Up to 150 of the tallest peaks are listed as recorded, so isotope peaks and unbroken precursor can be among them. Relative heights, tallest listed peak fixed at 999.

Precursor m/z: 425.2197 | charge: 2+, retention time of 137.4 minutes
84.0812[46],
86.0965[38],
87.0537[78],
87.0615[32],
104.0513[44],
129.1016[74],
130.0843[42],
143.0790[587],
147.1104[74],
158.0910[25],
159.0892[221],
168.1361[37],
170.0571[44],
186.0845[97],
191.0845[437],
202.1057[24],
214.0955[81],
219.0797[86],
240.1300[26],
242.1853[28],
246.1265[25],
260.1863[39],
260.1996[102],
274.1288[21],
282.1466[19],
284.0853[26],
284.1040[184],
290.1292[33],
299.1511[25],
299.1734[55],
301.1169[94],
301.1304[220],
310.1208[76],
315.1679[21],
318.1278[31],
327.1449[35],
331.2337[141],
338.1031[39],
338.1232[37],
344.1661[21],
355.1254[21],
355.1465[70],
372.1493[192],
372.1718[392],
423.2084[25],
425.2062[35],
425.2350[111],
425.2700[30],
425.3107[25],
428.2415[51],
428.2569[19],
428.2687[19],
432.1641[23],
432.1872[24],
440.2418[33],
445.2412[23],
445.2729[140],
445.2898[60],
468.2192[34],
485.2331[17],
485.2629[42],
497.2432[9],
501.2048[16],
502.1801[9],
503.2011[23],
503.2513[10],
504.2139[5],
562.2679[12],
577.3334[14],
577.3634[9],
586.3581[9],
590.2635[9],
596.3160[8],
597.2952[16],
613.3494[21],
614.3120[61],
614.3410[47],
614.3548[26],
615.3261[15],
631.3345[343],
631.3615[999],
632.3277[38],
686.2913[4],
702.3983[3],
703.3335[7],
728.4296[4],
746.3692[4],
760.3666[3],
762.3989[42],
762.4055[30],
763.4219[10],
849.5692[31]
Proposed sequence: SMWNALK
Match confidence: firm
Other contenders: none found
Molecular formula: C38H60N10O10S
Explained intensity: 48%
Observed mass: 848.425 Da
Residues the ladder does not order: none
Peak annotations: 631.3615 y5, 191.0845 a2, 372.1718 int WNA, 159.0892 immonium W, 331.2337 y3, 445.2729 y4, 260.1996 y2, 219.0797 b2, 87.0537 immonium N, 129.1016 y1-H2O, 147.1104 y1, 299.1734 int NAL, 614.3410 y5-NH3, 84.0812 immonium K-NH3, 104.0513 immonium M, 130.0843 y1-NH3, 762.3989 y6, 86.0965 immonium L/I, 242.1853 y2-H2O, 503.2011 int MWNA, 432.1641 int MWN, 428.2569 y4-NH3, 501.2048 b4-H2O, 502.1801 b4-NH3, 703.3335 b6, 686.2913 b6-NH3

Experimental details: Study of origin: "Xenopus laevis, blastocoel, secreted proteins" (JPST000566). The sample was obtained from Xenopus laevis. The digesting enzyme was trypsin.